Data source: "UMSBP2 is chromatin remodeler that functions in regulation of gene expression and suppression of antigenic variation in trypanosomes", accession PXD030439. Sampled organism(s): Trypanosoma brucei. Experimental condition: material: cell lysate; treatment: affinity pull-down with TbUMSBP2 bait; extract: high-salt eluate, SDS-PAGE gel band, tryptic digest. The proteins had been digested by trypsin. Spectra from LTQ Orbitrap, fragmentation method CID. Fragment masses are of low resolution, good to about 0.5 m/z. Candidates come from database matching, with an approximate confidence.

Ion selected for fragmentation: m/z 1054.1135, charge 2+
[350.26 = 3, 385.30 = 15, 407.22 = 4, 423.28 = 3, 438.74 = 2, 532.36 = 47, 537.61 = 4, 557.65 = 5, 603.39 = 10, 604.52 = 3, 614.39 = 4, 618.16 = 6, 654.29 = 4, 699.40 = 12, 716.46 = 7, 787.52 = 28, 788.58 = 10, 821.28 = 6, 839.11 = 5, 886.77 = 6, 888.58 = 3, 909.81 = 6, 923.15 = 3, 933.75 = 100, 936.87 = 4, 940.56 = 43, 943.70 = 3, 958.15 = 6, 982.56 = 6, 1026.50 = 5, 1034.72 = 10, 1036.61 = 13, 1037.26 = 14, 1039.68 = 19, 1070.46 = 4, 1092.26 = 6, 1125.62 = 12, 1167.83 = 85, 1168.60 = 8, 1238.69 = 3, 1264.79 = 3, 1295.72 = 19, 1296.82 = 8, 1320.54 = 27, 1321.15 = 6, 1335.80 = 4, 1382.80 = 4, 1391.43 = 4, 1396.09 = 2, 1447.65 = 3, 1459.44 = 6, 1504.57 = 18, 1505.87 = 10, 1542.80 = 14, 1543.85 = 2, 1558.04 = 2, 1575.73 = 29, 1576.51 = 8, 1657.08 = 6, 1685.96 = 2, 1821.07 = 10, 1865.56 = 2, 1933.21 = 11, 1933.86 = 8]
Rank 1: IQPIIC[+57.0215]SGAPLAVALAPFIR - very strong
Modifications: carbamidomethylation on C6 | Error: +4.8 ppm | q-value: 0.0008 | Taxon: Trypanosoma brucei
Fragment ions: y4+ (532.36), y5+ (603.39), y5+ 13C (604.52), y6-NH3+ (699.40), y6+ (716.46), y7+ (787.52), y7+ 13C (788.58), y8+ (886.77), y18++ (933.75), b9+ (940.56), b10+ (1037.26), y11+ (1167.83), y12+ (1238.69), y13+ (1295.72), y13+ 13C (1296.82), b13+ (1320.54), y14+ (1382.80), b15+ (1504.57), y15+ (1542.80), y15+ 13C (1543.85), b16-H2O+ (1558.04), b16+ (1575.73), b19+ (1933.21)